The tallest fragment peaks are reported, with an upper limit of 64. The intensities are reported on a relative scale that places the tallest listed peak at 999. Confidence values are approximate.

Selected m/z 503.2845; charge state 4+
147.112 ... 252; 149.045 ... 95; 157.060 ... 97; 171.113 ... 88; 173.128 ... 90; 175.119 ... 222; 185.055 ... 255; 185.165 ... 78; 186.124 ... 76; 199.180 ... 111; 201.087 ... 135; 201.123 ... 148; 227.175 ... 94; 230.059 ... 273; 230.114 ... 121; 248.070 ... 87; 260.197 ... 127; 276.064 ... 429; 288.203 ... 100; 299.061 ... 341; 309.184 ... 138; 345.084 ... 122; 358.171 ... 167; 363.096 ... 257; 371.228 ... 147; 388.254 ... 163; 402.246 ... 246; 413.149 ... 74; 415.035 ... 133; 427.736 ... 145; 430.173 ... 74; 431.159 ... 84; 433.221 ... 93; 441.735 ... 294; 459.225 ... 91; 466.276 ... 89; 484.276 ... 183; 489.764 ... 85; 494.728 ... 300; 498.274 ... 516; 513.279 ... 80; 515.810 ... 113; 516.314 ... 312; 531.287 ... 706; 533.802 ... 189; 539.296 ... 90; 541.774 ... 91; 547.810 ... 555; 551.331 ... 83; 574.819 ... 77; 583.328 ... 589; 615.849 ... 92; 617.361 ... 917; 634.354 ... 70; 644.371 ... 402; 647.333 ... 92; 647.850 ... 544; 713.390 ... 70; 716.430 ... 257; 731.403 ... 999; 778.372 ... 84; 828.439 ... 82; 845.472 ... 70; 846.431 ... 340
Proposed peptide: KKM[Oxidation]QHNVLVAEVTQQLK
Est. probability: 99%
PTMs: oxidation on M3
Calculated monoisotopic mass: 2009.1092 Da
Intensity explained: 52%
From protein: Cullin-3 (CUL3, Q13618)
Explained peaks:
147.112	y1
171.113	int(VA)
173.128	int(VT-CO)
201.087	int(AE)
201.123	int(VT)
230.114	int(TQ)
260.197	y2
309.184	y5^2+
358.171	int(TQQ)
371.228	y3-NH3
388.254	y3
433.221	b7-NH3^2+
441.735	b7^2+
489.764	b8-NH3^2+
498.274	b8^2+
516.314	y4
539.296	b9-NH3^2+
547.810	b9^2+
574.819	b10-NH3^2+
583.328	b10^2+
617.361	y5
647.850	b11^2+
716.430	y6
731.403	y13-NH3^2+
828.439	y7-NH3
845.472	y7

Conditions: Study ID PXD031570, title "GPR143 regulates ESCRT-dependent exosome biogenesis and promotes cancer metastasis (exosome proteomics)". Organism of origin: Homo sapiens. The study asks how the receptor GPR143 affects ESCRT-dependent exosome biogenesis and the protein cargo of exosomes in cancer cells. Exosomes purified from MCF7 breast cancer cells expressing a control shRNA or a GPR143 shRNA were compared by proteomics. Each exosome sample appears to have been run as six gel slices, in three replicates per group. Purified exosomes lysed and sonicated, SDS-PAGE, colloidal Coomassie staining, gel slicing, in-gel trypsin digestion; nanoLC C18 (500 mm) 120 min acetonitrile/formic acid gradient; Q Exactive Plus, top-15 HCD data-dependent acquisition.